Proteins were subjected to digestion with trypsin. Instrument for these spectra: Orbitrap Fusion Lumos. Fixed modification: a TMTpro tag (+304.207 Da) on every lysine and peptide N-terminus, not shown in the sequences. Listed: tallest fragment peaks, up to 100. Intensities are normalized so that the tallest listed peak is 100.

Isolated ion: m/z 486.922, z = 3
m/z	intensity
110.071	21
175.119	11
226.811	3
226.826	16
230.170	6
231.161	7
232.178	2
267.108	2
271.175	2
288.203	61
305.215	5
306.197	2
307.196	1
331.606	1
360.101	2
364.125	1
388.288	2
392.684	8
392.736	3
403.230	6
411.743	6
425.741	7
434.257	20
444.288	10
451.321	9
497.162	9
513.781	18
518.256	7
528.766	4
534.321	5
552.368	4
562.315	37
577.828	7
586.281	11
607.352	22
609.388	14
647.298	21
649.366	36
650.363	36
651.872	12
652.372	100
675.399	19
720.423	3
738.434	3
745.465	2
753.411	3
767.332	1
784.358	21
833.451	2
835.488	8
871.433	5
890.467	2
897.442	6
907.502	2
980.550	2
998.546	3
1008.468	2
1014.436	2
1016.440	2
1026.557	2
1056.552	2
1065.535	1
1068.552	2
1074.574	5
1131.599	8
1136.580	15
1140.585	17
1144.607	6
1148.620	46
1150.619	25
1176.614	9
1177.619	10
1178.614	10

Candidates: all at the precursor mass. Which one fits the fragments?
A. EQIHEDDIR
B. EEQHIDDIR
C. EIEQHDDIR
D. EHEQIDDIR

A (EQIHEDDIR). For the b and y ions, the match counts are 13 for A, 7 for B, 7 for C and 7 for D.

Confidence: 99%
Peak identities: 110.071 is immonium H; 175.119 is y1; 271.175 is y2-NH3; 288.203 is y2; 305.215 is whole tag; 360.101 is int(EDD); 392.684 is y6^2; 403.230 is y3; 434.257 is b1; 497.162 is int(HEDD); 518.256 is y4; 528.766 is b6^2; 534.321 is a2; 562.315 is b2; 586.281 is b7^2; 647.298 is y5; 675.399 is b3; 767.332 is y6-NH3; 784.358 is y6; 897.442 is y7; 1008.468 is y8-NH3
Probable second peptide in the scan: RYPEGTK [z=3] - 451.321 is y1; 552.368 is y2; 609.388 is y3; 738.434 is y4; 835.488 is y5; 998.546 is y6